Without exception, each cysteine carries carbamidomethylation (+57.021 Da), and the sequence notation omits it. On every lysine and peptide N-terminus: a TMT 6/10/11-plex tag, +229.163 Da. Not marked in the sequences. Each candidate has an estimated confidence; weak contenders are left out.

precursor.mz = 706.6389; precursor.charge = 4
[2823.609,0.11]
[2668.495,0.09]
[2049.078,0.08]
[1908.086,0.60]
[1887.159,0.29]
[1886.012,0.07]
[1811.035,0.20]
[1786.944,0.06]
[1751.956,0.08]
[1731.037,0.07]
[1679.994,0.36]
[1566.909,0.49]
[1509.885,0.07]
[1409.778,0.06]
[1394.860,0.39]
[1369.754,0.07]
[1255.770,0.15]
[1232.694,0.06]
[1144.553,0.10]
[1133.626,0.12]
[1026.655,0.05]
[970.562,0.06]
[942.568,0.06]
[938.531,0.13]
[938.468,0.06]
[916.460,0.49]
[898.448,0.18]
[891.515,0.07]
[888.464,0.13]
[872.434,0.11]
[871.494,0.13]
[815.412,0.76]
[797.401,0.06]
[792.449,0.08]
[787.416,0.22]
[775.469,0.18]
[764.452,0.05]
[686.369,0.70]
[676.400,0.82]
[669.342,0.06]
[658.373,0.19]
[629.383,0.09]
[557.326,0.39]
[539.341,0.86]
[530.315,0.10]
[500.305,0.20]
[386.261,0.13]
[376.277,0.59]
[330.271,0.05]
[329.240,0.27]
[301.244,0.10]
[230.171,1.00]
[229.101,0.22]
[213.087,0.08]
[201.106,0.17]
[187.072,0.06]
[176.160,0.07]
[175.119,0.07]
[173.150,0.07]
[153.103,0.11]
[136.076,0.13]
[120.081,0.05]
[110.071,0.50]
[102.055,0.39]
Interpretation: VGNGEETPMIGDKVYVHYK
Certainty: 0.99
Next best: none
Modifications: only the fixed ones
Molecular formula: C119[13C]12H206N27[15N]3O36S
Theoretical neutral mass: 2822.5245 Da
Error: +0.7 ppm
Matched intensity: 85%
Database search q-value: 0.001
Matched peaks: 102.055 = imm E; 110.071 = imm H; 136.076 = imm Y; 187.072 = int(GE); 201.106 = int(PM-CO); 229.101 = int(PM); 230.171 = whole tag; 301.244 = a1; 329.240 = b1; 376.277 = y1; 386.261 = b2; 500.305 = b3; 530.315 = int(GDK); 539.341 = y2; 557.326 = b4; 629.383 = int(GDKV); 658.373 = a5; 669.342 = b5-NH3; 676.400 = y3; 686.369 = b5; 775.469 = y4; 787.416 = a6; 797.401 = b6-H2O; 815.412 = b6; 871.494 = int(PMIGDK); 888.464 = a7; 898.448 = b7-H2O; 916.460 = b7; 938.531 = y5; 1144.553 = b9; 1394.860 = y7; 1509.885 = y8; 1566.909 = y9; 1679.994 = y10; 1786.944 = b13; 1811.035 = y11; 1886.012 = b14; 1908.086 = y12; 2049.078 = b15

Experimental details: Organism of origin: Homo sapiens. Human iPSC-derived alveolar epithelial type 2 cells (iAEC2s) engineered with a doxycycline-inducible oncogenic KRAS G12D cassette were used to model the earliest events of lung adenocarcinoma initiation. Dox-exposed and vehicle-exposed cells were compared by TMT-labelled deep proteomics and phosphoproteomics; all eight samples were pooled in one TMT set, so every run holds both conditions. Sample conditions: strain: iPSC line with NKX2-1 GFP and SFTPC tdTomato reporters; material: iPSC-derived alveolar epithelial type 2 cells; genotype: doxycycline-inducible KRAS G12D in AAVS1; extract: whole proteome; tmt mix: doxycycline vs vehicle. enzyme=trypsin. Source instrument: Q Exactive HF-X. Where isotope peaks gave a fragment's charge, it was converted to its singly charged m/z.